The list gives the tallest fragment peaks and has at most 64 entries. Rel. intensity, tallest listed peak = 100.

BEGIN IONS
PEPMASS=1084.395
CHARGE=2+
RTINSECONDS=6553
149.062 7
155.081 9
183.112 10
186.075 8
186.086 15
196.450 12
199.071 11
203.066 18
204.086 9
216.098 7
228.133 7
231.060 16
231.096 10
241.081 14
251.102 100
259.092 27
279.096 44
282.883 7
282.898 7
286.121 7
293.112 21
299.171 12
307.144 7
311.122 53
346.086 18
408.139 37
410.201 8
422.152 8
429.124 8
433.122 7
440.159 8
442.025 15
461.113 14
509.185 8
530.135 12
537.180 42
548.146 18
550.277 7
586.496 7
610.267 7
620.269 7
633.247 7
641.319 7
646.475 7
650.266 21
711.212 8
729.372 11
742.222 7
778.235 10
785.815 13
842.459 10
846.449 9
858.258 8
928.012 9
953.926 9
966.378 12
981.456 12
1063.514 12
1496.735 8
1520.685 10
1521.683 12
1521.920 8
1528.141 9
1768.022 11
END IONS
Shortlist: {"DYEELGQMNTESDDDDYE": "strong"}
Modifications: none | Matched intensity: 44% | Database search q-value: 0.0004 | From protein: Tubulin alpha chain (tuba5, A0A671U7Z7) | Measured neutral mass: 2166.775 Da | Peptide ends: one end was not made by the enzyme | Residues the ladder does not order: D1-Y2, G6-M8, N9-E11, S12-D16, Y17-E18
Peaks accounted for: 311.122 y2, 858.258 y7, 279.096 b2, 408.139 b3, 537.180 b4, 650.266 b5, 966.378 b8, 293.112 y2-H2O, 251.102 a2, 509.185 a4, 299.171 LGQ internal, 346.086 DDD internal, 422.152 YEE internal, 461.113 DDDD internal

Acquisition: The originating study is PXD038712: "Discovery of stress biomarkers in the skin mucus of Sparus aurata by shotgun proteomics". The sample was obtained from Sparus aurata. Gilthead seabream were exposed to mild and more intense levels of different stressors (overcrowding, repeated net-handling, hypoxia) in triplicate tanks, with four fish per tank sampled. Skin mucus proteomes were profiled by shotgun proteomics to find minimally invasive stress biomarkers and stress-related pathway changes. Sample conditions: material: skin mucus; treatment: hypoxia. The sample was digested using trypsin. Measurements were performed with Q Exactive as the instrument.